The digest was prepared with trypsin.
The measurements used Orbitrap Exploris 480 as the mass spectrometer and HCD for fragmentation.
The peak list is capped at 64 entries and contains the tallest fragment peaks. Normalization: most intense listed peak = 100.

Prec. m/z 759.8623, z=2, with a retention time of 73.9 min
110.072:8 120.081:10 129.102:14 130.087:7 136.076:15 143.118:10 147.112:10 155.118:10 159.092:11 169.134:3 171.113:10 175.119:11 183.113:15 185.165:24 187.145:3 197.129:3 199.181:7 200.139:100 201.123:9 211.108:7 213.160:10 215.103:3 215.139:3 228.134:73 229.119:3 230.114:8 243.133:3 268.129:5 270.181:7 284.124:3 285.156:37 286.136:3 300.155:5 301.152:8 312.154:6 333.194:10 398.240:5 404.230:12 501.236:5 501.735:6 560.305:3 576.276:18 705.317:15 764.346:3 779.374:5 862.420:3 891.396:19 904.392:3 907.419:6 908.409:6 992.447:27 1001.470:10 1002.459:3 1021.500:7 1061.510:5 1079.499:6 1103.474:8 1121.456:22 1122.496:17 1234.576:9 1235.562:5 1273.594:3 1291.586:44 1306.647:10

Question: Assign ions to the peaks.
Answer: y1 (147.112); y2 (333.194); y3 (404.230); y5 (576.276); y6 (705.317); y7 (891.396); y8 (992.447); y10 (1234.576); y11 (1291.586); b2 (228.134); b3 (285.156); b4 (398.240); y1-H2O (129.102); y1-NH3 (130.087); y9-H2O (1103.474); y11-H2O (1273.594); b2-NH3 (211.108); b3-NH3 (268.129); a2 (200.139); internal LG-CO (143.118); internal LG (171.113); internal LE-CO (215.139); internal LE (243.133); internal GLE (300.155); W immonium (159.092)

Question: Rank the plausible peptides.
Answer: NLGLETWEGDAWK
Probability correct: 99%
Other possibilities: -

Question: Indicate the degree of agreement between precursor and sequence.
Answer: Theoretical m/z = 759.8648, thus error = -3.3 ppm.

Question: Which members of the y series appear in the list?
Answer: y1, y2, y3, y5, y6, y7, y8, y10 and y11.

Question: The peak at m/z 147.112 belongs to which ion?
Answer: m/z 147.112 = y1; the last residue (K), charge 1+.

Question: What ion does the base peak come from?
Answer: It is a2 at m/z 200.139: the first 2 residues (NL), charge 1+, minus CO.